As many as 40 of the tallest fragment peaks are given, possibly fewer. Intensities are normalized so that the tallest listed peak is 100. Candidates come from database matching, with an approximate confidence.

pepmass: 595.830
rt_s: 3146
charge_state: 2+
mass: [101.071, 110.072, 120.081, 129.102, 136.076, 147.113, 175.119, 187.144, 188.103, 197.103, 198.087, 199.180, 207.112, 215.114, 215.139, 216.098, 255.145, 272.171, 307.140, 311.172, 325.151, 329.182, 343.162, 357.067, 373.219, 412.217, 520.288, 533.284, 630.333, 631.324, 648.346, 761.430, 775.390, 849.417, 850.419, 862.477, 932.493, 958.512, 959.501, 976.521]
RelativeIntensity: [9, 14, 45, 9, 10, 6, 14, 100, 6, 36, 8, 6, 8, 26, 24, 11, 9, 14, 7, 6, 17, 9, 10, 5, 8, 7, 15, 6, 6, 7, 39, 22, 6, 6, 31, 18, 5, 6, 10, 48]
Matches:
* TLNTIQFTPR (99%)
Monoisotopic mass: 1189.6455 Da
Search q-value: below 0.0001
Observed mass: 1189.645 Da
Order taken from the database: T1-L2
Peak labels:
ion	m/z
y1+ +R	175.119
y2+ +P	272.171
y3+ +T	373.219
y4+ +F	520.288
y5+ +Q	648.346
y6+ +I	761.430
y7+ +T	862.477
y8+ +N	976.521
b2+ +TL	215.139
b3+ +N	329.182
y2-NH3+	255.145
y5-H2O+	630.333
y5-NH3+	631.324
y8-H2O+	958.512
y8-NH3+	959.501
b3-H2O+	311.172
b4-H2O+	412.217
a2+	187.144
NT-CO internal	188.103
NT-H2O internal	198.087
NT internal	216.098
imm. Q	101.071
imm. F	120.081

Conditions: The sample under study is from Drosophila melanogaster. Protease for the digest: trypsin. Note that the data were acquired on Q Exactive with HCD fragmentation.